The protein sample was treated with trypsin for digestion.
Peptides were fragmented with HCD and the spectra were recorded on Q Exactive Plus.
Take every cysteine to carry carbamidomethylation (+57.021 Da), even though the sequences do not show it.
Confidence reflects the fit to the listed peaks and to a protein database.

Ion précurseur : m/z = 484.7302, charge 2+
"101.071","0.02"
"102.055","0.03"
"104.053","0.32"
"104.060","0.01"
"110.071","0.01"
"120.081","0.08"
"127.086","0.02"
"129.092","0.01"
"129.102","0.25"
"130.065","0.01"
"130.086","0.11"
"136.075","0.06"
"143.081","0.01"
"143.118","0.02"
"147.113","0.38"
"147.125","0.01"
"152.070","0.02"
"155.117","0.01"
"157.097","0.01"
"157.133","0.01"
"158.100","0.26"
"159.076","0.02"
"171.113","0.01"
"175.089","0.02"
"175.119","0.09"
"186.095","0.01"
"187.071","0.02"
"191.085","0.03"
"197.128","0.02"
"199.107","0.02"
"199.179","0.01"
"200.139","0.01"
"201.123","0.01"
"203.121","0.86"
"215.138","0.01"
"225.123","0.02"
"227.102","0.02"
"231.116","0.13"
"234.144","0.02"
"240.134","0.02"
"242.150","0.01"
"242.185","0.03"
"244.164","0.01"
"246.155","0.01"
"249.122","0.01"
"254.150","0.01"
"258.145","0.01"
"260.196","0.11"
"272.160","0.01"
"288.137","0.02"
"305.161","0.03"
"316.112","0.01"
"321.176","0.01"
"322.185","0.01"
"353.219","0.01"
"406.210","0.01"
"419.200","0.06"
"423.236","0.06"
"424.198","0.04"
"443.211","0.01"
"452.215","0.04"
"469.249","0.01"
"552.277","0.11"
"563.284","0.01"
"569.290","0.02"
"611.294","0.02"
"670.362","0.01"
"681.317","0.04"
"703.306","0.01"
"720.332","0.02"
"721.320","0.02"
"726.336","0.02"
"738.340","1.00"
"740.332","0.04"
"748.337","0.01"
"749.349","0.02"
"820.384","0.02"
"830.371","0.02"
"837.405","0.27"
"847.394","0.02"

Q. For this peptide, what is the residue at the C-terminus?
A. The residue is arginine (R).

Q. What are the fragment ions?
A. immonium E = 102.055, immonium M = 104.053, immonium F = 120.081, internal VG-CO = 129.102, internal VG = 157.097, internal GE-CO = 159.076, y1 = 175.119, internal GE = 187.071, a2 = 203.121, b2 = 231.116, internal TF = 249.122, b3 = 288.137, y2-NH3 = 305.161, internal GEE = 316.112, y2 = 322.185, y3-NH3 = 406.210, y3 = 423.236, y4 = 552.277, y5 = 681.317, y6-H2O = 720.332, y6-NH3 = 721.320, y6 = 738.340, y7-NH3 = 820.384, y7 = 837.405

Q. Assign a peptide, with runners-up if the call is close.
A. MVGEETFR (99%)

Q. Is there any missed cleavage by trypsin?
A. None.

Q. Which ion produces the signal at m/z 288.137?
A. m/z 288.137 is identified as b3, representing the first 3 residues (MVG), charge 1+.